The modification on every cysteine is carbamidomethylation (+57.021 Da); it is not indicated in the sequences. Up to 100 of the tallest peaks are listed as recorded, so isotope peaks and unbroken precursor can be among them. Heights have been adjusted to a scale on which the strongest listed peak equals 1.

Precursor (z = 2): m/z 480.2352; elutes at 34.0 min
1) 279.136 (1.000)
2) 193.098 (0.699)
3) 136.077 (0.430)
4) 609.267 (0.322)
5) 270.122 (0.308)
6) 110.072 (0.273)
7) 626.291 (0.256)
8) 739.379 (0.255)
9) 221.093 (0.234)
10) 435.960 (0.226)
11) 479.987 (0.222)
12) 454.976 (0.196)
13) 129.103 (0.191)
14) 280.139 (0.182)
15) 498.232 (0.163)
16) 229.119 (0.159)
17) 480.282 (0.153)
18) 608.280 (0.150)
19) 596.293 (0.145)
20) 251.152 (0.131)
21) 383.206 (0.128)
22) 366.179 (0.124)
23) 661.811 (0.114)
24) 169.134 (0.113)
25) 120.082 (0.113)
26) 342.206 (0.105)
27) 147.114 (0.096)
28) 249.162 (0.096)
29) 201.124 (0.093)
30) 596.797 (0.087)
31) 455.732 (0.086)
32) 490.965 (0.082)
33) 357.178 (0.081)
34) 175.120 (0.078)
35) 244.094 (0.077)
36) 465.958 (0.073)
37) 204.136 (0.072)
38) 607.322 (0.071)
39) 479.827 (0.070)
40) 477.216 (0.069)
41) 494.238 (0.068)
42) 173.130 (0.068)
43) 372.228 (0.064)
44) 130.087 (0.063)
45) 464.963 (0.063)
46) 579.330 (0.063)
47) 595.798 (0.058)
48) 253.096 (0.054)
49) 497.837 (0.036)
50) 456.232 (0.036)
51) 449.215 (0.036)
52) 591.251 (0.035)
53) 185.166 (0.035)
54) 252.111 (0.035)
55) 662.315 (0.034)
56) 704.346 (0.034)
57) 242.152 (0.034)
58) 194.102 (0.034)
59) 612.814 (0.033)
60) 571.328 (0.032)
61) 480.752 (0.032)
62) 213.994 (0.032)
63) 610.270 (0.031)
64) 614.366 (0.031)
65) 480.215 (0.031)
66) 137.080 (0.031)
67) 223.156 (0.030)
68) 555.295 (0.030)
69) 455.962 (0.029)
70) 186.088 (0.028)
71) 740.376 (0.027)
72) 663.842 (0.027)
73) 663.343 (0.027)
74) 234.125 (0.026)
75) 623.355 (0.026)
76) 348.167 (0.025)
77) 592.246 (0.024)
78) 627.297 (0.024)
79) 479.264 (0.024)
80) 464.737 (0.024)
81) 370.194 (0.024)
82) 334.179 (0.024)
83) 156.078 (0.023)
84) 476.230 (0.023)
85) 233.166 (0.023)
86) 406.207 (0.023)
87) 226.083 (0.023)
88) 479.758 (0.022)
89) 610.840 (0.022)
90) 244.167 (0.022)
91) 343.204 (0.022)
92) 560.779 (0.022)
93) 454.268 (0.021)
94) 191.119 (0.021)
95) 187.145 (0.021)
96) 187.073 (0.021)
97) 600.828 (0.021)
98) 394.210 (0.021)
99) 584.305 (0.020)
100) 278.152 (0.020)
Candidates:
1. GYIQDLHN [99%]
PTMs: none
Chemical formula: C42H62N12O14
Backbone bonds with an ion: 5 of 7
Species: Homo sapiens
Order not fixed by the main ion series: G1-Y2, H7-N8
What each peak is: 110.07 -> H immonium | 136.08 -> Y immonium | 137.08 -> Y immonium+i | 193.10 -> a2 | 194.10 -> a2+i | 201.12 -> int(DL-CO) | 221.09 -> b2 | 223.16 -> int(LH-CO) | 229.12 -> int(DL) | 242.15 -> int(IQ) | 244.09 -> int(QD) | 251.15 -> int(LH) | 252.11 -> y2-H2O | 253.10 -> y2-NH3 | 270.12 -> y2 | 334.18 -> b3 | 357.18 -> int(IQD) | 366.18 -> y3-NH3 | 370.19 -> y6(2+) | 383.21 -> y3 | 494.24 -> int(QDLH) | 498.23 -> y4 | 608.28 -> y5-H2O | 609.27 -> y5-NH3 | 610.27 -> y5-NH3+i | 626.29 -> y5 | 627.30 -> y5+i | 739.38 -> y6 | 740.38 -> y6+i

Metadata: The sample under study is from Homo sapiens. Ion dissociation was performed by HCD.